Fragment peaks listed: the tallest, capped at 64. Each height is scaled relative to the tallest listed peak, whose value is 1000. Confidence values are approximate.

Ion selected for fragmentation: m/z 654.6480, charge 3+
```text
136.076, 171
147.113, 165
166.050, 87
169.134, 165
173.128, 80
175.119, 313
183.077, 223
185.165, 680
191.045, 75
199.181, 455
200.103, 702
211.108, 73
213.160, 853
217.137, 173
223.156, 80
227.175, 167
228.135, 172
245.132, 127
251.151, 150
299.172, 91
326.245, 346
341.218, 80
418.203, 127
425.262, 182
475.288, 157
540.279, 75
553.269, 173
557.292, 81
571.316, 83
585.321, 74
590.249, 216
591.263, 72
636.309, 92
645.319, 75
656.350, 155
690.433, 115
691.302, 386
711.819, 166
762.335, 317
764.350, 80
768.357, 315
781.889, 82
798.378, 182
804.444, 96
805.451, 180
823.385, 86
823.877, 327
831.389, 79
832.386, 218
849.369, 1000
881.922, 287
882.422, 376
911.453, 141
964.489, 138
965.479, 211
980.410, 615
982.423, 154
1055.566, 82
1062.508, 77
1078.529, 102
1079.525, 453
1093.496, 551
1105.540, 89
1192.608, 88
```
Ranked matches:
1. AQVQLDSDH(cam)LEEDIHR, very likely, 90%
Mods: carbamidomethylation on H9
Monoisotopic mass: 1960.9239 Da
Mass error: -0.9 ppm
Share of listed intensity explained: 27%
Neutral mass: 1960.922 Da
Order taken from the database: A1-Q2, L5-D8, E11-D13, I14-H15
Assigned peaks:
```text
136.076, 171 ?
147.113, 165 ?
166.050, 87 ?
169.134, 165 ?
173.128, 80 ?
175.119, 313 y1+
183.077, 223 b2-NH3+
185.165, 680 ?
191.045, 75 ?
199.181, 455 ?
200.103, 702 b2+
211.108, 73 ?
213.160, 853 ?
217.137, 173 ?
223.156, 80 ?
227.175, 167 ?
228.135, 172 ?
245.132, 127 ?
251.151, 150 ?
299.172, 91 b3+
326.245, 346 ?
341.218, 80 internal-VQL
418.203, 127 ?
425.262, 182 y3+
475.288, 157 ?
540.279, 75 ?
553.269, 173 y8++
557.292, 81 ?
571.316, 83 ?
585.321, 74 ?
590.249, 216 ?
591.263, 72 ?
636.309, 92 ?
645.319, 75 ?
656.350, 155 ?
690.433, 115 ?
691.302, 386 ?
711.819, 166 ?
762.335, 317 ?
764.350, 80 ?
768.357, 315 y12++
781.889, 82 ?
798.378, 182 y6+
804.444, 96 ?
805.451, 180 ?
823.385, 86 y13-H2O++
823.877, 327 y13-NH3++
831.389, 79 ?
832.386, 218 y13++
849.369, 1000 ?
881.922, 287 y14++
882.422, 376 y14++ 13C
911.453, 141 y7+
964.489, 138 ?
965.479, 211 ?
980.410, 615 ?
982.423, 154 ?
1055.566, 82 ?
1062.508, 77 ?
1078.529, 102 ?
1079.525, 453 ?
1093.496, 551 ?
1105.540, 89 y8+
1192.608, 88 ?
```

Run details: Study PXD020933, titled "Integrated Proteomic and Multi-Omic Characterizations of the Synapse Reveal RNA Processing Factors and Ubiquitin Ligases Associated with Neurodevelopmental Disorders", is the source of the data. The study covers Homo sapiens and Mus musculus. Recorded for this sample: strain: hiPSC-derived induced neurons; material: induced neurons; time: 3 weeks; extract: postsynaptic density fraction. The digesting enzyme was trypsin. Mass spectrometer Q Exactive, fragmentation HCD.